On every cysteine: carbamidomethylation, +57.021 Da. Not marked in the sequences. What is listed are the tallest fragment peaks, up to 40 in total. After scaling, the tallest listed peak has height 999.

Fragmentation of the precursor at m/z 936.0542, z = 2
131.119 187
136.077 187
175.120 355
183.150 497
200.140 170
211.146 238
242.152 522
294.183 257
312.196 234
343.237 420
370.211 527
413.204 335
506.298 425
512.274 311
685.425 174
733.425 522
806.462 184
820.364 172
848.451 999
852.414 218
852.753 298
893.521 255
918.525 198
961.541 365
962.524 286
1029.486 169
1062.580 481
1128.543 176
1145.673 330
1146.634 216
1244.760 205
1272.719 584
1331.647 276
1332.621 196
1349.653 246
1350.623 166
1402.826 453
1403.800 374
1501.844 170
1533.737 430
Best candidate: LQQVGTVAK(fo)LWIYPVK - toss-up
Observed mass: 1870.094 Da
Annotation:
136.077: imm(Y)
242.152: b2
343.237: y3
370.211: b3
506.298: y4
806.462: y14-H2O²⁺
1145.673: y9
1244.760: y10
1402.826: y12

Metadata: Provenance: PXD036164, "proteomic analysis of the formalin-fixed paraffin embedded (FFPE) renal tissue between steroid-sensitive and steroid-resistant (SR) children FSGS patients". The sample originates from Homo sapiens. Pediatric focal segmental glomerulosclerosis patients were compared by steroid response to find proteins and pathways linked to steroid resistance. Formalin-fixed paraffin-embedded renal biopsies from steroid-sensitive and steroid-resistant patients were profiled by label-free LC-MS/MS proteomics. Sample details: material: kidney biopsy, formalin-fixed paraffin-embedded; clinical group: focal segmental glomerulosclerosis (children). The protease used was trypsin. Spectra from Q Exactive HF, fragmentation method HCD.